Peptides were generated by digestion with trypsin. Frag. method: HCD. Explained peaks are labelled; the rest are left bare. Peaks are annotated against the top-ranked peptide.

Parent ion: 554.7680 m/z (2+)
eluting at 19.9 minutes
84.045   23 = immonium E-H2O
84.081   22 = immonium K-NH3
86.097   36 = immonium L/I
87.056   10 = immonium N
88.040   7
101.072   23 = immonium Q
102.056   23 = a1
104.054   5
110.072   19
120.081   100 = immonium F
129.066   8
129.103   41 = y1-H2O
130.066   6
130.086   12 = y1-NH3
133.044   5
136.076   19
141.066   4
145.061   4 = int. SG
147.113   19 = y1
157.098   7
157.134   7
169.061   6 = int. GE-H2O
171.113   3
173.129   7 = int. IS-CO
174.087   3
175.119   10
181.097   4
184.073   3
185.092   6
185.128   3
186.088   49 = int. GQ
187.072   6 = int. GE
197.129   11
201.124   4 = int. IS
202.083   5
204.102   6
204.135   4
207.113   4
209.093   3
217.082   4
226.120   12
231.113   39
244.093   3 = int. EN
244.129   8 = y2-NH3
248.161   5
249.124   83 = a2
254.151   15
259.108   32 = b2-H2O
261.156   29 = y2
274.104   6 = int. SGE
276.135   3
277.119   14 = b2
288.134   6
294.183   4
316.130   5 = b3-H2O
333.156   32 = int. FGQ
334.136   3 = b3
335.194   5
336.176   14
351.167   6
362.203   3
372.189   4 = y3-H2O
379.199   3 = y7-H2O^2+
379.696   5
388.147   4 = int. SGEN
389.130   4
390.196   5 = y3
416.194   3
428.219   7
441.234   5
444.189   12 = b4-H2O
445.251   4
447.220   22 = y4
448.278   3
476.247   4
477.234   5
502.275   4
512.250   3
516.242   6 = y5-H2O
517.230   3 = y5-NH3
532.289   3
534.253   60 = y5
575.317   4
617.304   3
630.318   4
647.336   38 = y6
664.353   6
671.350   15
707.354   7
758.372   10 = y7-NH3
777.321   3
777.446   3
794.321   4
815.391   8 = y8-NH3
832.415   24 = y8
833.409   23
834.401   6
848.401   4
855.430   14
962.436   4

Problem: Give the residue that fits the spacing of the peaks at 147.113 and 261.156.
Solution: Between the peaks lies a gap of 114.043, matching asparagine (N), for which the residue mass is 114.043.

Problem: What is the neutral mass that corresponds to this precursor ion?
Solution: Computed: 1107.521 Da. Method: (m/z − 1.00728) × 2.

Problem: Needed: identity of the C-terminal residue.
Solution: Lysine, K.

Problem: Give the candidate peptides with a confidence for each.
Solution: EFGQISGENK [very high]

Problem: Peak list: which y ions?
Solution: y1, y2, y3, y4, y5, y6 and y8.

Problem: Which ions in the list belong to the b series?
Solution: b2 and b3.

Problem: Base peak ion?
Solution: Peak at m/z 120.081, assigned immonium F: the immonium ion of phenylalanine.

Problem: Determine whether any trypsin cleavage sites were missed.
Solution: Missed sites: 0.